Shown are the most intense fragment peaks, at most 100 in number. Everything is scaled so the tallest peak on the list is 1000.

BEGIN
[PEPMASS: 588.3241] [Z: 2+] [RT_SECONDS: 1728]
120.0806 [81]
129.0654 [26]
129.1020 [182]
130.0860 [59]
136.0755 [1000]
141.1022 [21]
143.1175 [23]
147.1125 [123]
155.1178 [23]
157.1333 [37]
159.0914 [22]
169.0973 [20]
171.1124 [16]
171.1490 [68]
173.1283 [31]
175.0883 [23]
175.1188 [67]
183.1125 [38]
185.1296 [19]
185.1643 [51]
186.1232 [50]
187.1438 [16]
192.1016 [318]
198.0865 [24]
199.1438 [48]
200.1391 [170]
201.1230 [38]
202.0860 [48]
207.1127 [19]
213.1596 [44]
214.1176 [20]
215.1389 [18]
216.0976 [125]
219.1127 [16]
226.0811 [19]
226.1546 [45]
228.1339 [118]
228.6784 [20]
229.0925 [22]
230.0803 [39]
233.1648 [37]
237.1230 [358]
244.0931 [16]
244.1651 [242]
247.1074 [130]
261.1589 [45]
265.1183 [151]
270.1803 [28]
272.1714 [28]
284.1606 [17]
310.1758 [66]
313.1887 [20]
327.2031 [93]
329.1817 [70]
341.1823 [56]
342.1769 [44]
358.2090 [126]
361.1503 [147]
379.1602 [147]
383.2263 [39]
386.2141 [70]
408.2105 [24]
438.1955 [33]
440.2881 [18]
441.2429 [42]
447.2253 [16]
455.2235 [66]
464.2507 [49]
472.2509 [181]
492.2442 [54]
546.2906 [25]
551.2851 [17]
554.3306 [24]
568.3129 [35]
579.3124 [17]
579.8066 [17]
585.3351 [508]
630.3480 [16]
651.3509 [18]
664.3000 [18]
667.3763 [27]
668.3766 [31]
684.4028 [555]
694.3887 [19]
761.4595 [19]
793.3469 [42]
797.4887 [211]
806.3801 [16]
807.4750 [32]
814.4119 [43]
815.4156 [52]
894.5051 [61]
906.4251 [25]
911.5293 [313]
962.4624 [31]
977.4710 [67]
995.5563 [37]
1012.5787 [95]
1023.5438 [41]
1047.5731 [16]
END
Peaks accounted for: 147.1125 is y1, 244.1651 is y2, 358.2090 is y3, 472.2509 is y4, 585.3351 is y5, 684.4028 is y6, 797.4887 is y7, 911.5293 is y8, 1012.5787 is y9, 265.1183 is b2, 379.1602 is b3, 492.2442 is b4, 129.1020 is y1-H2O, 130.0860 is y1-NH3, 226.1546 is y2-H2O, 341.1823 is y3-NH3, 455.2235 is y4-NH3, 568.3129 is y5-NH3, 667.3763 is y6-NH3, 894.5051 is y8-NH3, 995.5563 is y9-NH3, 247.1074 is b2-H2O, 361.1503 is b3-H2O, 237.1230 is a2, 464.2507 is a4, 579.3124 is precursor-H2O(2+), 579.8066 is precursor-NH3(2+), 185.1643 is LV-CO internal, 198.0865 is TN-H2O internal, 200.1391 is NL-CO internal, 213.1596 is LV internal, 216.0976 is TN internal, 228.1339 is NL internal, 229.0925 is NN internal, 327.2031 is NLV internal, 329.1817 is TNL internal, 342.1769 is LNN internal, 440.2881 is NLVL internal, 441.2429 is VLNN internal, 136.0755 is immonium Y
Plausible peptides:
* YTNLVLNNPK: very high
PTMs: none
Elemental formula: C53H86N14O16
Precursor mass error: -0.8 ppm
Cleavages seen: 9 of 9
Measured neutral mass: 1174.634 Da

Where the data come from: Peptides were generated by digestion with trypsin. Spectra from Q Exactive HF, fragmentation method HCD.